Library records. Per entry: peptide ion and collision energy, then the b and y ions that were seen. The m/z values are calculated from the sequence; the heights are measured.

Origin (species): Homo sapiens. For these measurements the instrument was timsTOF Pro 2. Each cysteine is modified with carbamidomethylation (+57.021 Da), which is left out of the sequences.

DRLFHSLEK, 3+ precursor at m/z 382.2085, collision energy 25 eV
272.1353	57 = b2
276.1554	59 = y2
385.2194	26 = b3
476.2715	100 = y4
532.2878	56 = b4
613.3304	41 = y5
669.3467	52 = b5
756.3787	59 = b6

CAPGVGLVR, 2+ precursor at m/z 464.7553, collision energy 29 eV
329.1278	7 = b3
387.2714	19 = y3
444.2929	30 = y4
543.3613	32 = y5
600.3828	56 = y6
697.4355	100 = y7
768.4727	11 = y8

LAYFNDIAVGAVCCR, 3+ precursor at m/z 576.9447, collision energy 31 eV
348.1918	24 = b3
495.1802	66 = y3
594.2487	100 = y4
665.2858	71 = y5
691.3212	93 = y12^2
722.3073	22 = y6
724.3301	66 = b6
821.3757	17 = y7
892.4128	92 = y8
908.4512	22 = b8

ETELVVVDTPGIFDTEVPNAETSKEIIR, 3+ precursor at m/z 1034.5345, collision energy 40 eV
360.1401	26 = b3
473.2242	73 = b4
572.2926	60 = b5
629.3435	60 = y11^2
671.3610	91 = b6
770.4294	32 = b7
793.9229	100 = y14^2
986.5041	77 = b9
1058.5497	75 = y19^2
1109.0735	95 = y20^2
1166.5870	64 = y21^2
1216.1212	96 = y22^2
1253.6624	56 = b12
1265.6554	58 = y23^2
1315.1896	35 = y24^2
1371.7317	14 = y25^2
1586.8384	31 = y14

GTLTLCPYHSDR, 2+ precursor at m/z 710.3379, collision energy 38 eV
272.1605	20 = b3
290.1459	5 = y2
373.2082	54 = b4
377.1779	41 = y3
486.2922	21 = b5
514.2368	32 = y4
646.3229	20 = b6
677.3002	25 = y5
774.3529	100 = y6
934.3836	61 = y7
1043.4979	17 = b9
1047.4677	26 = y8
1148.5154	23 = y9
1261.5994	24 = y10

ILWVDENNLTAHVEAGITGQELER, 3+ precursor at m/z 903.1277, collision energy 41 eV
413.2547	29 = b3
417.2456	56 = y3
512.3231	34 = b4
546.2882	100 = y4
627.3501	16 = b5
674.3468	12 = y5
719.8679	57 = y13^2
731.3682	48 = y6
805.9103	31 = y15^2
832.4159	13 = y7
862.4523	100 = y16^2
881.9416	59 = b16^2
919.4738	42 = y17^2
945.5000	14 = y8
976.4952	42 = y18^2
1002.5214	13 = y9
1041.0165	90 = y19^2
1073.5586	14 = y10
1098.5300	67 = y20^2
1148.0642	83 = y21^2
1198.6102	13 = b10
1202.6012	26 = y11
1202.6108	74 = b22^2
1241.1039	14 = y22^2
1301.6696	50 = y12
1438.7285	74 = y13
1509.7656	26 = y14